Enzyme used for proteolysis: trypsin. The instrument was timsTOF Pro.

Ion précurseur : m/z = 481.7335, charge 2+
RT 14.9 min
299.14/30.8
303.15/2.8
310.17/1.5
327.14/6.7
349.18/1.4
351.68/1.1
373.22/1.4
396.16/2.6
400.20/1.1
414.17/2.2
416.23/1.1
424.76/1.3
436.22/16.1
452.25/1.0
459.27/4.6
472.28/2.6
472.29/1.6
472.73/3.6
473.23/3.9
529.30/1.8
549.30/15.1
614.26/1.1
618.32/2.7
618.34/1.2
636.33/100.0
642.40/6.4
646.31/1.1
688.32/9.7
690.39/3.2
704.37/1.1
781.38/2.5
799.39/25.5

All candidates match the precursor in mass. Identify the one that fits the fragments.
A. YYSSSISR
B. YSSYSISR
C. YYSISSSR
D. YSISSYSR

YYSISSSR, listed as C.

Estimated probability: 99%
Annotation: {"299.14": "a2", "327.14": "b2", "349.18": "y3", "396.16": "b3-H2O", "400.20": "y7^2", "414.17": "b3", "436.22": "y4", "472.73": "parent-H2O^2", "473.23": "parent-NH3^2", "549.30": "y5", "618.32": "y6-H2O", "636.33": "y6", "781.38": "y7-H2O", "799.39": "y7"}